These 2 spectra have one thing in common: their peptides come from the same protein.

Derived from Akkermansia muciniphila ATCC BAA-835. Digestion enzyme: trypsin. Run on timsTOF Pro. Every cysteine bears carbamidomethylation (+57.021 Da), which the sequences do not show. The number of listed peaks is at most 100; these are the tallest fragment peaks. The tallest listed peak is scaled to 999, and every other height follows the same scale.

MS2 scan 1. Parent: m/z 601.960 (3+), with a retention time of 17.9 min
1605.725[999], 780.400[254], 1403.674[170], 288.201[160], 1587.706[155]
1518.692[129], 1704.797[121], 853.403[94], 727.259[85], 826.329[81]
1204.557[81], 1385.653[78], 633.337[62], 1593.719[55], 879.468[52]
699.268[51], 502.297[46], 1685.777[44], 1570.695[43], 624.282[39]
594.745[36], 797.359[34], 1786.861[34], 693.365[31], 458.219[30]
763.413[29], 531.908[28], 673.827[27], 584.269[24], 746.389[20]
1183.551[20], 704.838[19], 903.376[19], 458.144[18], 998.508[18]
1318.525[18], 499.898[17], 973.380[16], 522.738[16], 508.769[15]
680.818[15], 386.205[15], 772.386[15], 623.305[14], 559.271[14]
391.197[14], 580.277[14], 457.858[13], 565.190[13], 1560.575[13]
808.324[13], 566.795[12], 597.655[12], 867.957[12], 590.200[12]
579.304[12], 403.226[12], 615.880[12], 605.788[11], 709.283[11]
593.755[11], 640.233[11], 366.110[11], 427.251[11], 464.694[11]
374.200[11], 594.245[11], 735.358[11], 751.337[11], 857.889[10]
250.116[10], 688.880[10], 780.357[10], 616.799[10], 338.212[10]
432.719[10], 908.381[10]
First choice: VVSN[Deamidated]GTDNHVFMVDLR
Certainty: 95%
Fragment annotation: y(2) 288.201; y(3)-NH3 386.205; y(3) 403.226; b(5) 458.219; y(4) 502.297; y(8)++ 508.769; b(6) 559.271; y(10)++ 623.305; y(5) 633.337; y(11)++ 673.827; y(13)-NH3++ 751.337; y(6) 780.400; y(7) 879.468; b(9)-NH3 908.381; y(8)-H2O 998.508; y(12)-H2O 1385.653; y(12) 1403.674; y(13) 1518.692; y(14)-H2O 1587.706; y(14) 1605.725; y(15) 1704.797

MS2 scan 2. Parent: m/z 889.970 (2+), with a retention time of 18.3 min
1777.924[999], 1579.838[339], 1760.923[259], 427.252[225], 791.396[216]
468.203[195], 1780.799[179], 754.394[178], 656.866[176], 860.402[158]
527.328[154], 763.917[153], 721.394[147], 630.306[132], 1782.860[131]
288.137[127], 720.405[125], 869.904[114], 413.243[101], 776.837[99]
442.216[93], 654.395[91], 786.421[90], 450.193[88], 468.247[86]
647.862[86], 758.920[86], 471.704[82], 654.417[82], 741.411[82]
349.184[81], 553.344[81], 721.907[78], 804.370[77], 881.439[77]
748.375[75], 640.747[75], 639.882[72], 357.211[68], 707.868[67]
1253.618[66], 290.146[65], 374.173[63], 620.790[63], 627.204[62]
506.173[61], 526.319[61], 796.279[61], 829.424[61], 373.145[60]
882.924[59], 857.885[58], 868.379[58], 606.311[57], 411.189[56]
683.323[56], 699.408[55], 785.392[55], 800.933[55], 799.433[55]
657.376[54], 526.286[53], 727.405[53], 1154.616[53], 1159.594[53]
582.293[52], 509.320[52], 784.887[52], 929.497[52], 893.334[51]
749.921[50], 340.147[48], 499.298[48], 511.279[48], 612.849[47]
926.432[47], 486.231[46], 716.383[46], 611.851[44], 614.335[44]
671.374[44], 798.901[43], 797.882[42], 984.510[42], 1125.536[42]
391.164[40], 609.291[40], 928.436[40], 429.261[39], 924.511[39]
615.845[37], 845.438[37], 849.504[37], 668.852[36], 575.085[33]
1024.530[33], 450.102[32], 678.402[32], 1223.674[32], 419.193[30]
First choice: LALEVKPQM[Oxidation]ITAGASAY
Certainty: 98%
Fragment annotation: y(3) 340.147; y(4) 411.189; b(4) 427.252; y(5)-H2O 450.193; y(5) 468.203; b(5) 526.319; b(11)-H2O++ 611.851; b(12)-NH3++ 647.862; b(6) 654.417; b(14)++ 720.405; b(15)++ 763.917; b(16)++ 799.433; y(11) 1125.536; b(11)-NH3 1223.674; y(12) 1253.618; b(16)-H2O 1579.838

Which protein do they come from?
Serine hydroxymethyltransferase (glyA, B2UM06).

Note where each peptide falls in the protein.
LALEVKPQMITAGASAY (307-323), VVSNGTDNHVFMVDLR (452-467).

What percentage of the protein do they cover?
33 of 566 residues, which is 6%.